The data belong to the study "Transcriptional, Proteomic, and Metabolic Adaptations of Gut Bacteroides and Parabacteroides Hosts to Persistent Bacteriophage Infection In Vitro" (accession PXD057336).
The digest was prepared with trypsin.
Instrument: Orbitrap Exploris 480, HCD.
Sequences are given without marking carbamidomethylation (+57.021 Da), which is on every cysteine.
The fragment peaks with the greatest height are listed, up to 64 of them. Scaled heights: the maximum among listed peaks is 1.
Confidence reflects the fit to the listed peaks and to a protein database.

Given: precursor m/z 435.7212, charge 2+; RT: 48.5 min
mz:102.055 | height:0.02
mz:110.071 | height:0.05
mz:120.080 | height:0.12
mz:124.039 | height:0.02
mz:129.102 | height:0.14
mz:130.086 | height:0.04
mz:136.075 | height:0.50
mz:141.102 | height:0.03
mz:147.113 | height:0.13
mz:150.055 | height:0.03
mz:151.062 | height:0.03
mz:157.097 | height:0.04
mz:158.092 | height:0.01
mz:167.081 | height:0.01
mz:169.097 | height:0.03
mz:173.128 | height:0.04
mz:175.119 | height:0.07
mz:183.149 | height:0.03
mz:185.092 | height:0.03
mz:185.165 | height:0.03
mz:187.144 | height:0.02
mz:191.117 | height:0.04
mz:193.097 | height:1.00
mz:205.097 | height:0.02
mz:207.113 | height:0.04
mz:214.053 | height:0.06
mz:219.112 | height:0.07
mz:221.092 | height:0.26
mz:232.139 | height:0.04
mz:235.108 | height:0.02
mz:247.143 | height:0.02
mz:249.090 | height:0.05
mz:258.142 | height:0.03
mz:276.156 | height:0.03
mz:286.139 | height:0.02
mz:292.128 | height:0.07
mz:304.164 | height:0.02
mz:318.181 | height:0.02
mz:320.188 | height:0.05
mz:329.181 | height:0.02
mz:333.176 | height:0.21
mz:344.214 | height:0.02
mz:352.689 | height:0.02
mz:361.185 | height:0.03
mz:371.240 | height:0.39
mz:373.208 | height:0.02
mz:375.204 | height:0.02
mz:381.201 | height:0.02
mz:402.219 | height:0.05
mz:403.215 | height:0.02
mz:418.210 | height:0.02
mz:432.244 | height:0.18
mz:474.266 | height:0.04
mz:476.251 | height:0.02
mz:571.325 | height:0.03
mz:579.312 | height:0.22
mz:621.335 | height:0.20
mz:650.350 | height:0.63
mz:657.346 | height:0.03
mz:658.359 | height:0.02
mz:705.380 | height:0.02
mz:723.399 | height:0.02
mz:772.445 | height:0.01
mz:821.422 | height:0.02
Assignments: imm(E) at 102.055 | imm(F) at 120.080 | y1-H2O at 129.102 | y1-NH3 at 130.086 | imm(Y) at 136.075 | y1 at 147.113 | int. VG at 157.097 | int. AF-CO at 191.117 | a2 at 193.097 | int. YA-CO at 207.113 | int. AF at 219.112 | b2 at 221.092 | int. YA at 235.108 | int. FV at 247.143 | y2-H2O at 258.142 | y2 at 276.156 | int. VGE at 286.139 | b3 at 292.128 | int. FVG at 304.164 | int. AFV at 318.181 | y3 at 333.176 | int. AFVG at 375.204 | y4 at 432.244 | y5 at 579.312 | y6 at 650.350
Peptide call: GYAFVGEK
Reliability: almost certain
Modified residues: none; Precursor error: -0.5 ppm; Explained intensity: 70%; Bonds covered: 6 of 7; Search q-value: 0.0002; Precursor neutral mass: 869.428 Da